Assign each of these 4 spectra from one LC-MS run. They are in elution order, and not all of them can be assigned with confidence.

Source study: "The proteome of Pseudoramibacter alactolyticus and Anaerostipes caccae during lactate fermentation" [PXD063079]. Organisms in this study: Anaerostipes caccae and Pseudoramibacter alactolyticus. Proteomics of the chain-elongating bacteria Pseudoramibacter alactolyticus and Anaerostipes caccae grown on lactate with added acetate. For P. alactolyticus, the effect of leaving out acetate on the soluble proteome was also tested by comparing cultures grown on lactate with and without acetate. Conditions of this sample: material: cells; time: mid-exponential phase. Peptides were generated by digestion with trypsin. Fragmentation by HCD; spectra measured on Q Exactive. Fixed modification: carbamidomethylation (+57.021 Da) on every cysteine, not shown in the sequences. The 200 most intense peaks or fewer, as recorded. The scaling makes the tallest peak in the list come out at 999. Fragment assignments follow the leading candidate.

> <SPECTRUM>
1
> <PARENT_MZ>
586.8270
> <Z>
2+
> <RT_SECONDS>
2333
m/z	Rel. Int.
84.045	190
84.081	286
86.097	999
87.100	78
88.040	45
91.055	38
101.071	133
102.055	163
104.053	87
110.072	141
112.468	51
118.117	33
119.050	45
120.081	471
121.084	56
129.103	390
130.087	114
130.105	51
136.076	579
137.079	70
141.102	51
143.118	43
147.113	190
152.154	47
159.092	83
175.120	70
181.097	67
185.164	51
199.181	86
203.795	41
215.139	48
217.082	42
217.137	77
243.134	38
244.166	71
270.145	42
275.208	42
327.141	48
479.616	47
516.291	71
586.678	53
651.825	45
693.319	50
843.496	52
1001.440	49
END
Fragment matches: no assignments
Leading candidate: unassigned

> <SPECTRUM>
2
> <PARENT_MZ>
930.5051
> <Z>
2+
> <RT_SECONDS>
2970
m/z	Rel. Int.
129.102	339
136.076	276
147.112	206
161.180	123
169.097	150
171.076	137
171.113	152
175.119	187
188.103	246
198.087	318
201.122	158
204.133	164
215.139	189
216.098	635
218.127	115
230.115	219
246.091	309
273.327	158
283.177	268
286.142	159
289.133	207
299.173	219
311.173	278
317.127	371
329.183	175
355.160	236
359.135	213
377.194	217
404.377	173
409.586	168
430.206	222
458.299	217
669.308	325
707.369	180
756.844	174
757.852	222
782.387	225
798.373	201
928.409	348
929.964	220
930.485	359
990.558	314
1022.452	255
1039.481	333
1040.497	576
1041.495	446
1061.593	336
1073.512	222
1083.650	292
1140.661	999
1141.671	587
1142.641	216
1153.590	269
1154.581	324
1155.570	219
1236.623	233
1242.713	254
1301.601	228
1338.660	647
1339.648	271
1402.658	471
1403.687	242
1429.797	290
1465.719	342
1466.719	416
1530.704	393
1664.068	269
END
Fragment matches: no assignments
Leading candidate: none found

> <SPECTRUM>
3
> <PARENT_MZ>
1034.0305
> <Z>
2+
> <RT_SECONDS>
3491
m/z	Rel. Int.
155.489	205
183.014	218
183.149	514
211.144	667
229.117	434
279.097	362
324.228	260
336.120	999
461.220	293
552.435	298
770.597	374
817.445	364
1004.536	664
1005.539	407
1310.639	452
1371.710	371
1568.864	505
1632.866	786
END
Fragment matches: 1004.536 [y10], 1632.866 [y16], 279.097 [b2 +DY], 336.120 [b3 +G], 1568.864 [y16-CH4SO], 324.228 [internal PLI], 1005.539 [y10 M+1]
Leading candidate: DYGVPLITGM[+15.9949]PFISGIGADK
P(correct): 60%
Other contenders: other (40%)

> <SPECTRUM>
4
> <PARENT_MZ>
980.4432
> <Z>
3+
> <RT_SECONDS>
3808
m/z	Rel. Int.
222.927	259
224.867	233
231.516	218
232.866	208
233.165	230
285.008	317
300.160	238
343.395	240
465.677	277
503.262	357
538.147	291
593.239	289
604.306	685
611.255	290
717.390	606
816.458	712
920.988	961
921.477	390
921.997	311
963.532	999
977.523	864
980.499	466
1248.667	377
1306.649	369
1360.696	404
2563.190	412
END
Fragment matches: 503.262 [y5], 604.306 [y6 +T], 717.390 [y7 +L], 816.458 [y8 +V], 963.532 [y9 +F]
Leading candidate: GEM[+15.9949]ENLCTYAENYGTNLFVLTSPSGR
P(correct): 60%
Other contenders: other (40%)